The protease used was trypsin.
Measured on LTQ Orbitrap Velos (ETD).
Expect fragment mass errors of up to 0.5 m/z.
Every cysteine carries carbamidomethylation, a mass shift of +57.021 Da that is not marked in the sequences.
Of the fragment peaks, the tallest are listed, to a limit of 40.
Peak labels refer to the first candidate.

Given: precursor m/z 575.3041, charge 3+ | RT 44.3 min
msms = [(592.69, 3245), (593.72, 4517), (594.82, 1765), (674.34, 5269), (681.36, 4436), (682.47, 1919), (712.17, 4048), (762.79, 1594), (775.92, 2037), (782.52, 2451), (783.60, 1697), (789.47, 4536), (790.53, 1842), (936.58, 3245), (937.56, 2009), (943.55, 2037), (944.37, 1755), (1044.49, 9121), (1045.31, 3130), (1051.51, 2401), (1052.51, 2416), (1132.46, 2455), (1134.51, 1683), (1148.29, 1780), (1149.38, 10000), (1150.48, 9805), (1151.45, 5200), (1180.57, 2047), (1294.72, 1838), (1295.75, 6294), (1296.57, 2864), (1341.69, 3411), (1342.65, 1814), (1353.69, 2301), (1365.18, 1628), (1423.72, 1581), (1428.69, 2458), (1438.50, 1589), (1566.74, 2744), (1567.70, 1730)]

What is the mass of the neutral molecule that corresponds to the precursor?
The neutral mass is 1722.890 Da, from (m/z − 1.00728) × 3.

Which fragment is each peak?
  674.34 c7
  681.36 z6
  712.17 z14++
  762.79 z15++
  782.52 z7
  789.47 c8
  936.58 z9
  943.55 c10
  1044.49 c11
  1051.51 z10
  1294.72 z12
  1341.69 c14
  1566.74 c16

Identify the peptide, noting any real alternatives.
SPTAGDKDGPTLPSKPR, very strong, 99%